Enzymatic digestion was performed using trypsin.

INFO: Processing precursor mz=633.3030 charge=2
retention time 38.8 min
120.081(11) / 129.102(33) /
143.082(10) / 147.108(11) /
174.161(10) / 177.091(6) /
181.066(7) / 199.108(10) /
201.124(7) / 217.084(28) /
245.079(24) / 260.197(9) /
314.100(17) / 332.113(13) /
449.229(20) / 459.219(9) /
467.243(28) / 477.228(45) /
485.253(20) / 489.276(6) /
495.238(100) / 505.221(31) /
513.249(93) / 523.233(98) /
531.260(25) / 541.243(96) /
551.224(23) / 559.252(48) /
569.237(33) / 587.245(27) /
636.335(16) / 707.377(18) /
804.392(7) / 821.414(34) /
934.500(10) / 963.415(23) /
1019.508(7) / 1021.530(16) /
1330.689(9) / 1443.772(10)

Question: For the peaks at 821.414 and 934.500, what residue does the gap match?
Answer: Gap 113.086: leucine or isoleucine (L/I), residue mass 113.084.

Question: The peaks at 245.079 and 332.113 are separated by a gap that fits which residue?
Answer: Here the gap is 87.034, a match for serine (S) with its residue mass of 87.032.

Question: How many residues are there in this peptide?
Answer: 11 amino acid residues.

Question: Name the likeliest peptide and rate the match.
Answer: DESLNAFNDLK
Est. probability: 0.99

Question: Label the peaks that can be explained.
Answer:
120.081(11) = imm(F) / 129.102(33) = y1-18 /
143.082(10) = unassigned / 147.108(11) = unassigned /
174.161(10) = unassigned / 177.091(6) = unassigned /
181.066(7) = unassigned / 199.108(10) = unassigned /
201.124(7) = unassigned / 217.084(28) = a2 /
245.079(24) = b2 / 260.197(9) = y2 /
314.100(17) = b3-18 / 332.113(13) = b3 /
449.229(20) = unassigned / 459.219(9) = unassigned /
467.243(28) = unassigned / 477.228(45) = unassigned /
485.253(20) = unassigned / 489.276(6) = y4 /
495.238(100) = unassigned / 505.221(31) = unassigned /
513.249(93) = unassigned / 523.233(98) = unassigned /
531.260(25) = unassigned / 541.243(96) = unassigned /
551.224(23) = unassigned / 559.252(48) = unassigned /
569.237(33) = unassigned / 587.245(27) = unassigned /
636.335(16) = y5 / 707.377(18) = y6 /
804.392(7) = y7-17 / 821.414(34) = y7 /
934.500(10) = y8 / 963.415(23) = unassigned /
1019.508(7) = unassigned / 1021.530(16) = y9 /
1330.689(9) = unassigned / 1443.772(10) = unassigned

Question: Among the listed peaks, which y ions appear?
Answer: y2, y4, y5, y6, y7, y8 and y9.

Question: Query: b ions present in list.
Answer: b2 and b3.

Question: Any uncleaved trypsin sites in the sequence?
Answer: Count: 0.